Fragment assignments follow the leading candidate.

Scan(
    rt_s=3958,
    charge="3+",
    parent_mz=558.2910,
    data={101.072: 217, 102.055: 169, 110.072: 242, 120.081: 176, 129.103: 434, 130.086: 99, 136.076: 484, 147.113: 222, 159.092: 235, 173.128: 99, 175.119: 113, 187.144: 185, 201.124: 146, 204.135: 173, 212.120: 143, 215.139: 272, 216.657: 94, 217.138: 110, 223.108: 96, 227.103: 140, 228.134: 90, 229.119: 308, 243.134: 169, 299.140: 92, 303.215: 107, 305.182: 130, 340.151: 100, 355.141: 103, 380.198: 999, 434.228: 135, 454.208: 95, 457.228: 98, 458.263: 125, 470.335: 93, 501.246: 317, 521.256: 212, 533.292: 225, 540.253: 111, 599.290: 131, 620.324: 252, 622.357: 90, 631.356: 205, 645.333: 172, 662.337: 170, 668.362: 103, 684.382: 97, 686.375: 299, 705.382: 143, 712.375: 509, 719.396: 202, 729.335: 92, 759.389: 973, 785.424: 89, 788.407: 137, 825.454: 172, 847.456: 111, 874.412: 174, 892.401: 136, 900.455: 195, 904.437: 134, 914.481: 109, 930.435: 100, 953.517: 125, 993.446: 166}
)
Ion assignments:
| m/z | ion |
|---|---|
| 147.113 | y1 +K |
| 305.182 | y3 +GT |
| 434.228 | y4 +E |
| 533.292 | y5 +V |
| 662.337 | y6 +E |
| 759.389 | y7 +P |
| 380.198 | y7++ |
| 874.412 | y8 +D |
| 458.263 | b4 |
| 686.375 | b6 +VE |
| 914.481 | b8 +LD |
| 620.324 | b11++ +PEV |
| 129.103 | y1-H2O |
| 130.086 | y1-NH3 |
| 668.362 | b6-H2O |
| 457.228 | DLVE internal |
| 102.055 | imm E |
Best hit: TKDLVELDPEVEGTK
P(correct): 90%
Molecular formula: C72H121N17O28 | Mass error: -3.3 ppm | Share of listed intensity explained: 38% | Taxon: Mus musculus | Stretches of unproven order: T1-L4, V5-E6, G13-T14

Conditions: Source organism: Mus musculus. Conditions of this sample: genotype: wild type; health: healthy. Digestion enzyme: trypsin. Tandem mass spectra were obtained on Q Exactive HF-X by means of HCD fragmentation.